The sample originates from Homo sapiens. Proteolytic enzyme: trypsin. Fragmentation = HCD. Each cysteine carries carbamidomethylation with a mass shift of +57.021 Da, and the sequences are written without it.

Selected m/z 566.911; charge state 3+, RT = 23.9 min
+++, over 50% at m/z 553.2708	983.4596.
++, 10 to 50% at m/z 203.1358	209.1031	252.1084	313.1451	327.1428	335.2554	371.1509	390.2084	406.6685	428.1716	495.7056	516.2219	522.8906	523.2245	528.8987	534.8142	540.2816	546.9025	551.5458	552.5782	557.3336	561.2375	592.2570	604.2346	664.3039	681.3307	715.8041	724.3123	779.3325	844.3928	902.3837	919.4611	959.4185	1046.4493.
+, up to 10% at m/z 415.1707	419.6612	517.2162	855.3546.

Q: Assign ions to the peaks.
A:
m/z 553.27: y4
m/z 681.33: y5
m/z 428.17: b7++
m/z 844.39: y6
m/z 390.21: y3
m/z 1046.45: y8
m/z 252.11: b2
m/z 959.42: y7
m/z 724.31: y11++
m/z 528.90: y12+++
m/z 592.26: y9++
m/z 664.30: y5-NH3
m/z 327.14: b5++
m/z 561.24: prec-NH3+++
m/z 516.22: b4
m/z 715.80: y11-NH3++
m/z 415.17: b3

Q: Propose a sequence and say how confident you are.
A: [Carbamyl]-AHYTHSDYQYSQR
Conf.: very high, 99%
Runners-up: none in contention